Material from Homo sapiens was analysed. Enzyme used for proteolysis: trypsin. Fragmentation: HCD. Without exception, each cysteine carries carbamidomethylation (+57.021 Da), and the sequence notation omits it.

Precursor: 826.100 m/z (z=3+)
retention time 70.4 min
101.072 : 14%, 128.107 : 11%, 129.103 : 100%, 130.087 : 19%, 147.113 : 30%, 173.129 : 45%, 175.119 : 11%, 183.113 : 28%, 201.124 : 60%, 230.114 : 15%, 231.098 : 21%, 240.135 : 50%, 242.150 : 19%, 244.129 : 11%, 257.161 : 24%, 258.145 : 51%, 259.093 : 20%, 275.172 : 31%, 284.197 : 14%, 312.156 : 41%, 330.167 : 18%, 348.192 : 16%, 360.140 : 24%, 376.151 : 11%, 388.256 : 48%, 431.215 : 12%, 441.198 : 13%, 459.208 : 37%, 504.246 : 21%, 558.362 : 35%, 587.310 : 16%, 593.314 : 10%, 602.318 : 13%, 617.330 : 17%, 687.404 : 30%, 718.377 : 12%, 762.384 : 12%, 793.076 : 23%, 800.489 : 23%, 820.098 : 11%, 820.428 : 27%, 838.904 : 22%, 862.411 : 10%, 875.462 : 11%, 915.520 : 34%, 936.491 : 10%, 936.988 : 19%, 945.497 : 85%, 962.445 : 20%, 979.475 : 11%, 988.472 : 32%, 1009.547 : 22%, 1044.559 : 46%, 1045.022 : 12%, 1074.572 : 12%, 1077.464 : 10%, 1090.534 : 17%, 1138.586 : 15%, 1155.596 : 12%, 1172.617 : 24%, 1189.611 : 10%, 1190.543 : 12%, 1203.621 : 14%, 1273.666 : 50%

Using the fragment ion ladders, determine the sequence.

For precursor m/z 826.100 and charge 3+: neutral mass 2475.278 Da.

The y series goes from the C-terminus, and its starting value is water plus a proton (19.018):
y1 147.113: +128.095 = K
y2 275.172: +128.059 = Q
y3 388.256: +113.084 = L/I
y5 558.362: +170.106 = a gap, perhaps A + V, or G + L/I
y6 687.404: +129.042 = E
y7 800.489: +113.085 = L/I
y8 915.520: +115.031 = D
y9 1044.559: +129.039 = E
y10 1172.617: +128.058 = Q
y11 1273.666: +101.049 = T
MH+ - last y ion: 1202.62 = a stretch of undetermined residues

b series, read from the N-terminus, starting from a proton (1.007):
b2 201.124: +200.117 = a gap, perhaps L/I + S, or T + V
b3 330.167: +129.043 = E
b4 459.208: +129.041 = E
b5 587.310: +128.102 = K
b? 962.445: +375.135 = a stretch of undetermined residues
b? 1090.534: +128.089 = K
b? 1203.621: +113.087 = L/I

Putting the steps together: [200.117]EEK[375.135]KLTQEDLE[170.106]LQK. This is not a full sequence. Each L may be isoleucine.

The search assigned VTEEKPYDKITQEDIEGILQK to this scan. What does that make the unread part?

200.117 = VT (calculated 200.116)
375.135 = PYD (calculated 375.143)
170.106 = GI (calculated 170.106)
Whole peptide: calculated 2475.274 Da, measured 2475.278.

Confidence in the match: almost certain
Fragment annotation: 101.072 immonium Q; 129.103 y1-H2O; 130.087 y1-NH3; 147.113 y1; 173.129 a2; 183.113 b2-H2O; 201.124 b2; 230.114 internal-TQ; 231.098 internal-TE; 242.150 internal-LQ; 244.129 internal-DK; 257.161 y2-H2O; 258.145 y2-NH3; 259.093 internal-EE; 275.172 y2; 284.197 internal-GIL; 312.156 b3-H2O; 330.167 b3; 360.140 internal-TEE; 376.151 internal-PYD; 388.256 y3; 431.215 a4; 441.198 b4-H2O; 459.208 b4; 504.246 internal-KPYD; 558.362 y5; 587.310 b5; 593.314 b10-H2O^2; 602.318 b10^2; 617.330 internal-PYDKI; 687.404 y6; 718.377 internal-PYDKIT; 793.076 y20^3; 800.489 y7; 820.098 p-H2O^3; 820.428 p-NH3^3; 838.904 b14^2; 915.520 y8; 936.491 y16-H2O^2; 936.988 y16-NH3^2; 945.497 y16^2; 962.445 b8; 979.475 b17-H2O^2; 988.472 b17^2; 1009.547 y17^2; 1044.559 y9; 1045.022 b18^2; 1090.534 b9; 1138.586 y19^2; 1155.596 y10-NH3; 1172.617 y10; 1203.621 b10; 1273.666 y11